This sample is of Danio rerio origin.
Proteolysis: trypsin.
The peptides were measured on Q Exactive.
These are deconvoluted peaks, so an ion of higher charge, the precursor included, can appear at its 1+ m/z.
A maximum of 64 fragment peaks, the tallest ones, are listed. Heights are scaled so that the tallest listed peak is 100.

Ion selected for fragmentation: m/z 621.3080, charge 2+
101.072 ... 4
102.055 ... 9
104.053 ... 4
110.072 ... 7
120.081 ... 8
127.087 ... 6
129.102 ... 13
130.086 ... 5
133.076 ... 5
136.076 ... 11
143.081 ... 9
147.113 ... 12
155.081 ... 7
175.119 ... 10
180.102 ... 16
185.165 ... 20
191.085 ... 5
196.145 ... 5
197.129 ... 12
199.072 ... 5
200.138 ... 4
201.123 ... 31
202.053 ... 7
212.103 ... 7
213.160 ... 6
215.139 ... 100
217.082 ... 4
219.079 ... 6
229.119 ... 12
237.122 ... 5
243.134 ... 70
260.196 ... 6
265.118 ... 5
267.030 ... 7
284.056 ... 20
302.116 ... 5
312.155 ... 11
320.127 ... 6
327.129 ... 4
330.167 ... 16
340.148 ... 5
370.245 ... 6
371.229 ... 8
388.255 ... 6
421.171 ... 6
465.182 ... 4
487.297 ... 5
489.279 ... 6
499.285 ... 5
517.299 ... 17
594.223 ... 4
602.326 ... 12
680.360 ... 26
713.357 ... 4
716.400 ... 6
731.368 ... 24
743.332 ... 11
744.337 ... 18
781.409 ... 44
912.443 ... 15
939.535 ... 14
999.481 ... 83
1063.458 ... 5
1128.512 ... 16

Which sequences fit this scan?
LESMTYEQLK
Probability: 99%

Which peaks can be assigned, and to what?
101.072 is immonium Q; 102.055 is immonium E; 104.053 is immonium M; 129.102 is y1-H2O; 130.086 is y1-NH3; 136.076 is immonium Y; 147.113 is y1; 191.085 is internal SM-CO; 199.072 is internal ES-H2O; 215.139 is a2; 217.082 is internal ES; 219.079 is internal SM; 237.122 is internal TY-CO; 243.134 is b2; 260.196 is y2; 265.118 is internal TY; 302.116 is internal SMT-H2O; 312.155 is b3-H2O; 320.127 is internal SMT; 330.167 is b3; 370.245 is y3-H2O; 371.229 is y3-NH3; 388.255 is y3; 421.171 is internal YEQ; 499.285 is y4-H2O; 517.299 is y4; 680.360 is y5; 781.409 is y6; 912.443 is y7; 999.481 is y8

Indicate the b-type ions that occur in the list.
b2 and b3.

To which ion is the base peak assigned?
The peak at m/z 215.139 is assigned to a2, which represents the first 2 residues (LE), charge 1+, minus CO.